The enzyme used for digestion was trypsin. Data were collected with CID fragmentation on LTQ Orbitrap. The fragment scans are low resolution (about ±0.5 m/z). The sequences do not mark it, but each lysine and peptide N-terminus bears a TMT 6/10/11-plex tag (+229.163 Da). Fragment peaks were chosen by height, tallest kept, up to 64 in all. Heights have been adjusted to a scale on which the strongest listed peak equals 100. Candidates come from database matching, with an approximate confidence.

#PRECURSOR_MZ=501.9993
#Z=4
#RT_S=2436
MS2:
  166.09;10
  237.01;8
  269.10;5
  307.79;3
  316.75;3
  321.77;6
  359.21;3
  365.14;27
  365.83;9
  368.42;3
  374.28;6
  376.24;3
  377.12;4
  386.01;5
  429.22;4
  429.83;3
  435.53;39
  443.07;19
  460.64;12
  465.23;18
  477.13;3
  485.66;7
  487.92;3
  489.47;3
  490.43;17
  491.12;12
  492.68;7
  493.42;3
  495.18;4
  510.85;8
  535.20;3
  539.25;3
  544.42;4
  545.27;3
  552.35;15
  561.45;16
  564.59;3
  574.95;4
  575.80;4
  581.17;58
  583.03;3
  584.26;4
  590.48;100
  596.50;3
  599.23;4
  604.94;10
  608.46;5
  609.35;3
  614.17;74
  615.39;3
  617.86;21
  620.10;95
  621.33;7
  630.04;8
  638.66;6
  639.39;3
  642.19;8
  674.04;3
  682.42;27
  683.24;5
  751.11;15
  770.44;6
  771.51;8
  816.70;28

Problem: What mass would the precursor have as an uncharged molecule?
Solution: 2003.968 Da = 4 × (m/z − 1.00728).

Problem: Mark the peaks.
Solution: b12³⁺ 590.48 | b3 or b13³⁺ 614.17 | b11²⁺ 816.70 | b4²⁺ 365.14 | b9²⁺ 682.42 | b8²⁺ 617.86 | y7²⁺ 443.07 | b7²⁺ 561.45 | b7-H2O²⁺ 552.35 | b10²⁺ 751.11 | y1 166.09 | y5 642.19 | y2 237.01

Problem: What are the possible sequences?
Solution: LRDDQYTLEHMHAF (near certain, 99%)